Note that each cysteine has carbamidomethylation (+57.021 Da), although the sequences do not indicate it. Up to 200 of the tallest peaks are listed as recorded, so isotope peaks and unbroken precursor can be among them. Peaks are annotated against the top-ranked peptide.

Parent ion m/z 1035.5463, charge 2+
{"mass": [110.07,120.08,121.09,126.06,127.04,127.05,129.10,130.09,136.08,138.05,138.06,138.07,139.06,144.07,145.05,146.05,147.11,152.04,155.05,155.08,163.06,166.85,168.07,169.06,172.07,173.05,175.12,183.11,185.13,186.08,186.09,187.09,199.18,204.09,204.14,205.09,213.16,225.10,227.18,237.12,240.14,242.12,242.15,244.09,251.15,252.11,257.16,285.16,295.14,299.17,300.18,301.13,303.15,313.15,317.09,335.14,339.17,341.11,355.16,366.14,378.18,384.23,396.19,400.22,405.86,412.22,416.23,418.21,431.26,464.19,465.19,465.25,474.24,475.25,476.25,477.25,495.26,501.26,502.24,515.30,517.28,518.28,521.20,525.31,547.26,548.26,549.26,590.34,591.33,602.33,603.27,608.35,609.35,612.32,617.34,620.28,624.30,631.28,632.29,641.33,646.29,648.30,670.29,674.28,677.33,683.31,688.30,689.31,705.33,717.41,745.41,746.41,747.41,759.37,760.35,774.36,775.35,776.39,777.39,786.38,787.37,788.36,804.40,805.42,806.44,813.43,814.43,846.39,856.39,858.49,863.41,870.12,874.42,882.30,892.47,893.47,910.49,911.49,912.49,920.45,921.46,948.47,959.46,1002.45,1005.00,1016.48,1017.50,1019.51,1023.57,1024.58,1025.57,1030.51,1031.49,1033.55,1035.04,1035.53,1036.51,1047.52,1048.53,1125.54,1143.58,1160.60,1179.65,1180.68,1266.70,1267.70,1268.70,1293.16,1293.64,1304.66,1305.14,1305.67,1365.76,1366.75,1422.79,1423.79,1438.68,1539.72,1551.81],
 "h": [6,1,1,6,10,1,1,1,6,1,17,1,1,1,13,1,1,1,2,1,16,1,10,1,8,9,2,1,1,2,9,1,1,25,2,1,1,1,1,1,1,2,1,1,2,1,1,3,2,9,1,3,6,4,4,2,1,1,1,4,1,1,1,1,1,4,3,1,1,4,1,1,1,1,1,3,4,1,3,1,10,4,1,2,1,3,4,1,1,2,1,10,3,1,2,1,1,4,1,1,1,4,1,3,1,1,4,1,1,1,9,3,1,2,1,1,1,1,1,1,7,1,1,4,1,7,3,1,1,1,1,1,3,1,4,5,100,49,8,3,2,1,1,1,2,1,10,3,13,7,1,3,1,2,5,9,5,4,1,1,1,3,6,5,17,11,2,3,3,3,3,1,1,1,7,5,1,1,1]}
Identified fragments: 110.07 -> Imm-H, 120.08 -> Imm-F, 136.08 -> Imm-Y, 172.07 -> internal GN, 185.13 -> b2, 213.16 -> internal VI, 244.09 -> internal NE, 251.15 -> internal LH, 303.15 -> y2, 335.14 -> internal YGN, 396.19 -> internal PPNS, 416.23 -> y3, 495.26 -> internal PPNSV, 502.24 -> b5-17, 515.30 -> y4, 590.34 -> y11(2+), 602.33 -> y5, 608.35 -> internal PPNSVL, 609.35 -> internal PPNSVL iso1, 631.28 -> b6-17, 648.30 -> b6, 677.33 -> a7, 688.30 -> b7-17, 689.31 -> b7-17 iso1, 705.33 -> b7, 786.38 -> b8-18, 787.37 -> b8-17, 804.40 -> b8, 813.43 -> y7, 814.43 -> y7 iso1, 892.47 -> y8-18, 893.47 -> y8-18 iso1, 910.49 -> y8, 911.49 -> y8 iso1, 912.49 -> y8 iso2, 1023.57 -> y9, 1024.58 -> y9 iso1, 1030.51 -> b11-17, 1047.52 -> b11, 1048.53 -> b11 iso1, 1143.58 -> b12-17, 1160.60 -> b12, 1179.65 -> y11, 1266.70 -> y12, 1267.70 -> y12 iso1, 1268.70 -> y12 iso2, 1365.76 -> y13, 1422.79 -> y14, 1423.79 -> y14 iso1, 1551.81 -> y15
Possible sequences:
  LAYGNEGVSGVIPPNSVLHF, very strong, 99%
Modifications: none; Calculated mass: 2069.0582 Da; Precursor error: +9.6 ppm; Protein match: Peptidyl-prolyl cis-trans isomerase FKBP9 (FKBP9, O95302); Taxon: Homo sapiens; Neutral mass: 2069.078 Da; Stretches of unproven order: L1-A2, Y3-N5, G10-V11, P14-N15, H19-F20

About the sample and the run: Source species: Homo sapiens. Fragmentation method: HCD.